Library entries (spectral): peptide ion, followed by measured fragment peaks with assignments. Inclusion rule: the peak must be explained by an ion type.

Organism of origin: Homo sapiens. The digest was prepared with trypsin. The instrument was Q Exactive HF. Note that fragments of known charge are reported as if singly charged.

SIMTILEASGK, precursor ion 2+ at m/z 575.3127
147.113[44] <y1>
173.128[1000] <a2>
186.123[21] <y2-H2O>
187.107[20] <y2-NH3>
187.144[72] <internal TI-CO>
197.129[44] <internal TI-H2O>
199.180[43] <internal IL-CO>
201.123[320] <b2>
204.134[74] <y2>
205.100[54] <internal MT-CO>
215.084[70] <internal MT-H2O>
215.138[73] <internal TI>
227.174[24] <internal IL>
233.095[92] <internal MT>
243.134[39] <internal LE>
291.166[164] <y3>
314.170[27] <internal LEA>
328.168[72] <internal IMT-H2O>
328.221[32] <internal TIL>
332.162[22] <b3>
344.192[24] <y4-H2O>
346.180[27] <internal IMT>
362.203[169] <y4>
415.202[54] <b4-H2O>
473.232[61] <y5-H2O>
491.245[150] <y5>
604.329[298] <y6>
717.411[186] <y7>
818.459[233] <y8>
931.491[45] <y9-H2O>
949.501[248] <y9>
Estimated confidence: 99%

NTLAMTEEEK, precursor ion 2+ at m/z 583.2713
147.113[462] <y1>
188.102[366] <a2>
198.087[287] <b2-H2O>
216.098[471] <b2>
258.145[252] <y2-H2O>
276.156[192] <y2>
311.172[175] <b3-H2O>
387.189[192] <y3-H2O>
534.244[141] <y4>
635.285[336] <y5>
766.322[511] <y6>
837.365[1000] <y7>
950.447[453] <y8>
Estimated confidence: 99%

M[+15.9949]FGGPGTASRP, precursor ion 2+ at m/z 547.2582
145.097[48] <internal TA-CO>
155.081[58] <internal GP>
173.092[54] <internal TA>
231.114[109] <b2-CH4SO>
256.130[41] <internal PGT>
267.116[689] <a2>
288.134[102] <b3-CH4SO>
295.111[290] <b2>
343.186[97] <y7^2>
345.156[66] <b4-CH4SO>
359.204[99] <y3>
430.244[177] <y4>
531.287[98] <y5>
570.296[53] <y6-H2O>
588.309[169] <y6>
667.352[114] <y7-H2O>
685.363[586] <y7>
742.385[476] <y8>
781.396[43] <y9-H2O>
799.406[1000] <y9>
946.483[150] <y10>
Estimated confidence: 99%

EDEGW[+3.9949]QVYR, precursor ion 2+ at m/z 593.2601
158.092[170] <y1-NH3>
169.060[169] <internal EG-H2O>
175.119[975] <y1>
187.071[209] <internal EG>
217.081[250] <a2>
227.066[476] <b2-H2O>
245.076[293] <b2>
321.154[165] <y2-NH3>
338.181[945] <y2>
356.106[129] <b3-H2O>
437.250[539] <y3>
548.284[306] <y4-NH3>
565.308[918] <y4>
738.357[188] <y5-NH3>
755.384[207] <y5>
812.403[1000] <y6>
923.434[145] <y7-H2O>
941.448[452] <y7>
Estimated confidence: 90%